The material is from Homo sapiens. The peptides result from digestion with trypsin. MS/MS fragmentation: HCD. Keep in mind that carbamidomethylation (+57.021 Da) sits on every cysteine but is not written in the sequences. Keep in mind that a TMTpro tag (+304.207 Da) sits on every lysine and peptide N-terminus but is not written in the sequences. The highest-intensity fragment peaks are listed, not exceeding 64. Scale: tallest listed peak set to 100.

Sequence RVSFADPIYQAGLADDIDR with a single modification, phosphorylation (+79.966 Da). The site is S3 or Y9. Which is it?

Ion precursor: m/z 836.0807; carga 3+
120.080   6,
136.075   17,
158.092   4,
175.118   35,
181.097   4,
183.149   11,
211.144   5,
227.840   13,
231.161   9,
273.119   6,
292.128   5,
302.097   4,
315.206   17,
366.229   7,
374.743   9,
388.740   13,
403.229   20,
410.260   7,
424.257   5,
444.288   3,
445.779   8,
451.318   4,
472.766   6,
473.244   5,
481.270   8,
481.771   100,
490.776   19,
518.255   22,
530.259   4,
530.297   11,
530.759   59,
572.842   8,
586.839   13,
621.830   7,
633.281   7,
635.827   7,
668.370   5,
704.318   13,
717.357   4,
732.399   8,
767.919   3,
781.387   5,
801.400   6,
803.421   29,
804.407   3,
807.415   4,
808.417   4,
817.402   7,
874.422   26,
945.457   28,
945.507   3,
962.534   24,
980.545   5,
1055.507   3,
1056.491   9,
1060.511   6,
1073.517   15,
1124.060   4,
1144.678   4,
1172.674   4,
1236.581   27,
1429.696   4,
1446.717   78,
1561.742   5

The site is S3, and the peptide is written RVS(ph)FADPIYQAGLADDIDR. The observation of b6 2+ at 530.759, y11 at 1236.581 and y13 at 1446.717 is consistent with S3 and inconsistent with Y9.

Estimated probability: 0.99
Ion assignments: 120.080 (F immonium); 136.075 (Y immonium); 158.092 (y1-NH3); 175.118 (y1); 183.149 (int PI-CO); 211.144 (int PI); 231.161 (b1 2+); 273.119 (y2-NH3); 292.128 (int YQ); 302.097 (int ADD); 315.206 (b3-H3PO4 2+); 388.740 (b4-H3PO4 2+); 403.229 (y3); 424.257 (b5-H3PO4 2+); 473.244 (b5 2+); 481.771 (b6-H3PO4 2+); 518.255 (y4); 530.297 (b7-H3PO4 2+); 530.759 (b6 2+); 586.839 (b8-H3PO4 2+); 633.281 (y5); 635.827 (b8 2+); 668.370 (b9-H3PO4 2+); 704.318 (y6); 717.357 (b9 2+); 732.399 (b10-H3PO4 2+); 767.919 (b11-H3PO4 2+); 781.387 (b10 2+); 803.421 (parent-H3PO4 3+); 817.402 (y7); 874.422 (y8); 945.457 (y9); 962.534 (b6-H3PO4); 1055.507 (y10-H2O); 1056.491 (y10-NH3); 1060.511 (b6); 1073.517 (y10); 1172.674 (b8-H3PO4); 1236.581 (y11); 1429.696 (y13-NH3); 1446.717 (y13); 1561.742 (y14)